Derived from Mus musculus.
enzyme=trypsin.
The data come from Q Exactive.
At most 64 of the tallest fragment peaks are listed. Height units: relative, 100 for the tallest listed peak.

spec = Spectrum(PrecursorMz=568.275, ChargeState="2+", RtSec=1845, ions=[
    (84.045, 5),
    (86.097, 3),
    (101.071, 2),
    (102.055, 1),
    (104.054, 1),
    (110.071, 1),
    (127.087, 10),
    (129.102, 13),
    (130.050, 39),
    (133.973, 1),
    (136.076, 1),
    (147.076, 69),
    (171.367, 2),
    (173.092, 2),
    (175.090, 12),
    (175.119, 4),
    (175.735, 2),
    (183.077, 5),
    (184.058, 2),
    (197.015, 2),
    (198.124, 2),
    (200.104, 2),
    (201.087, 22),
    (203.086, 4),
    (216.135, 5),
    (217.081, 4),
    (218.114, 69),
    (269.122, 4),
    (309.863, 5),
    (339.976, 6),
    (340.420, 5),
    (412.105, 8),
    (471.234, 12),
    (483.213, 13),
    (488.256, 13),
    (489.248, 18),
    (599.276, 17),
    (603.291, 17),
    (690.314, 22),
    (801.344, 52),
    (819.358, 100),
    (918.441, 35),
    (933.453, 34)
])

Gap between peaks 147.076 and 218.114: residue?
The peaks are 71.038 apart, matching alanine (A) with residue mass 71.037.

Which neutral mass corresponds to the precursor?
Multiplying (m/z − 1.00728) by 2 gives a neutral mass of 1134.535 Da.

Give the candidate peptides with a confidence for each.
AMSKANSEVAQ (0.99)

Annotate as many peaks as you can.
84.045 -> imm(E-H2O); 101.071 -> imm(Q); 102.055 -> imm(E); 104.054 -> imm(M); 130.050 -> y1-NH3; 147.076 -> y1; 175.090 -> a2; 198.124 -> int(SK-H2O); 200.104 -> y2-H2O; 201.087 -> y2-NH3; 203.086 -> b2; 216.135 -> int(SK); 217.081 -> int(SE); 218.114 -> y2; 471.234 -> b5-H2O; 489.248 -> b5; 603.291 -> b6; 690.314 -> b7; 801.344 -> b8-H2O; 819.358 -> b8; 918.441 -> b9; 933.453 -> y9